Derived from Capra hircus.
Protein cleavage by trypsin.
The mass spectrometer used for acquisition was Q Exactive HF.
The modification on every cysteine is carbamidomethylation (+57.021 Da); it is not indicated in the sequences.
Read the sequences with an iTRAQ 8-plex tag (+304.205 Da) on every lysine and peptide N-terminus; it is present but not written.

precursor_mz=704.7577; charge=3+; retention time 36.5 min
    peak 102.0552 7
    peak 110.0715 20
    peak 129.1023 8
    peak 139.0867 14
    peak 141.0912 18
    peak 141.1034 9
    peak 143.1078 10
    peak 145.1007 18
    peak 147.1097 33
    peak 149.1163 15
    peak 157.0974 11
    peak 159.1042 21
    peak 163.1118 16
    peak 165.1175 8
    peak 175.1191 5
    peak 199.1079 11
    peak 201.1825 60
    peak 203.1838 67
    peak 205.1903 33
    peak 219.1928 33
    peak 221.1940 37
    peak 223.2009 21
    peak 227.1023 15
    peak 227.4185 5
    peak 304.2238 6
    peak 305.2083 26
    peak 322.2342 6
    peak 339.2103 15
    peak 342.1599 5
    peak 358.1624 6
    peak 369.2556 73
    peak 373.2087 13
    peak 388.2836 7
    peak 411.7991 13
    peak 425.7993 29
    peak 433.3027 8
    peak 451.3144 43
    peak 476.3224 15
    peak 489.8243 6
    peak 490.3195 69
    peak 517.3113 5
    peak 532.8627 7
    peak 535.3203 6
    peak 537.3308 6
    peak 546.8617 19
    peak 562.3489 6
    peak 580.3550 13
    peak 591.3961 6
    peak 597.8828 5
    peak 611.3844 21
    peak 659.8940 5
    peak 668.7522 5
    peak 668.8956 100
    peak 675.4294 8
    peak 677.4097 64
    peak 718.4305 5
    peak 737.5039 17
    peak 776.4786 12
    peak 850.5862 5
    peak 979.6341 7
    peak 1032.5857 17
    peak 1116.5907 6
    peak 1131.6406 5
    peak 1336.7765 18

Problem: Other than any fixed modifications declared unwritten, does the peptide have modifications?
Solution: No.

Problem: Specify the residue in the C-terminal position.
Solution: Lysine [K].

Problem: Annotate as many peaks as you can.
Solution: 451.3144 is y1 +K | 580.3550 is y2 +E | 677.4097 is y3 +P | 339.2103 is y3^2+ | 776.4786 is y4 +V | 737.5039 is b1 +K | 369.2556 is b1^2+ | 850.5862 is b2 +I | 425.7993 is b2^2+ | 979.6341 is b3 +E | 490.3195 is b3^2+ | 546.8617 is b4^2+ +L | 611.3844 is b5^2+ +E | 1336.7765 is b6 +D | 668.8956 is b6^2+ | 718.4305 is b7^2+ +V | 433.3027 is y1-H2O | 562.3489 is y2-H2O | 1116.5907 is y7-NH3 | 659.8940 is b6-H2O^2+ | 199.1079 is int. PE-CO | 227.1023 is int. PE | 102.0552 is E immonium | 305.2083 is intact tag

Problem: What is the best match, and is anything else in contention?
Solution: KIELEDVPEK, very strong